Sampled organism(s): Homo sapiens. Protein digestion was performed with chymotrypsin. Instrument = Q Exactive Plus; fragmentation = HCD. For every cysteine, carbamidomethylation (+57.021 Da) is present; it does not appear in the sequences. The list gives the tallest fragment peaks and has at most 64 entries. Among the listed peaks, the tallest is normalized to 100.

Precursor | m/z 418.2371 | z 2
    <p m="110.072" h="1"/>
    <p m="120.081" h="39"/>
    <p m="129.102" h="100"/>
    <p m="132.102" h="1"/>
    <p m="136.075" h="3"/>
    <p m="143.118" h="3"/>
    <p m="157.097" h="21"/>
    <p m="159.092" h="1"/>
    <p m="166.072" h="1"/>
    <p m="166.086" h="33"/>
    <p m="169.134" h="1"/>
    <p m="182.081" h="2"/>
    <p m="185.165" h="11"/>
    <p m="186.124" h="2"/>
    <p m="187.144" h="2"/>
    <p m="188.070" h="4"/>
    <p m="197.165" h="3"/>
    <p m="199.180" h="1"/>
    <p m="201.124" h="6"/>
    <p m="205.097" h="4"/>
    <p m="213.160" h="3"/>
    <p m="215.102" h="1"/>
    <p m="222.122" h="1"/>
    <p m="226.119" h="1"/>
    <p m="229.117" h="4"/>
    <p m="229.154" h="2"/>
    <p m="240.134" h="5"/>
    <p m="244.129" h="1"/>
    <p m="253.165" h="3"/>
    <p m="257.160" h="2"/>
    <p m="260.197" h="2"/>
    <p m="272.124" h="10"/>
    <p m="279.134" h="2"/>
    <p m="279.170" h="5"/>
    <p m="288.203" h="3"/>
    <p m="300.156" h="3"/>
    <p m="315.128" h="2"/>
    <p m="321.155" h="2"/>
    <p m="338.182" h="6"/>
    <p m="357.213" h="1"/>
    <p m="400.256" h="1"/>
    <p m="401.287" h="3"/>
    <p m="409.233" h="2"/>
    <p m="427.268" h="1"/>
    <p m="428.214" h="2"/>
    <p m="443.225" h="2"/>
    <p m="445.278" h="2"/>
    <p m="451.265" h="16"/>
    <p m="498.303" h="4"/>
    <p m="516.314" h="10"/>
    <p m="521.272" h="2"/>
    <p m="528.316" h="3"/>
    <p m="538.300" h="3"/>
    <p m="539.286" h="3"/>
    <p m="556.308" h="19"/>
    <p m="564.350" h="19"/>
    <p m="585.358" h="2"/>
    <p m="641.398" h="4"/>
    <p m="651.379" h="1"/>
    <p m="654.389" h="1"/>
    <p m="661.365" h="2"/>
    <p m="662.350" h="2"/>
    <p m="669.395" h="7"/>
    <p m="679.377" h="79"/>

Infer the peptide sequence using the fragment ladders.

The precursor is at m/z 418.2371, its charge is 2+, and its neutral mass is 834.460 Da.

Take water plus a proton (19.018) as the start and read the y series from the C-terminus:
y1 182.081: +163.063 = Y
y2 338.182: +156.101 = R
y3 451.265: +113.083 = L/I
y4 564.350: +113.085 = L/I
y5 679.377: +115.027 = D
Beyond the last y ion, up to the whole peptide (MH+): 156.09 = perhaps R, or G + V (order unknown)

b fragments, read from the N-terminus, starting with one proton (1.007):
b(n) 157.097: +156.090 = perhaps R, or G + V (order unknown)
b(n) 272.124: +115.027 = D
b(n) 654.389: +382.265 = a gap, left open
Spacing between the final b ion and MH+ minus water: 163.07 = Y

Sequence with mass gaps: [156.090 Da]DLLRY. L stands for leucine or isoleucine, which have the same mass.

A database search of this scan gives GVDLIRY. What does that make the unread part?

The gap of 156.090 is GV, calculated 156.090.
Peptide mass: 834.460 Da (calculated).

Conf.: 99%
Fragment assignments: 129.102 (a2); 679.377 (y5); 157.097 (b2); 564.350 (y4); 451.265 (y3); 272.124 (b3); 201.124 (DL-CO internal); 338.182 (y2); 498.303 (DLIR internal); 229.117 (DL internal); 136.075 (immonium Y); 409.233 (parent-H2O++); 661.365 (y5-H2O); 321.155 (y2-NH3); 182.081 (y1); 662.350 (y5-NH3); 215.102 (VD internal); 654.389 (b6); 244.129 (a3)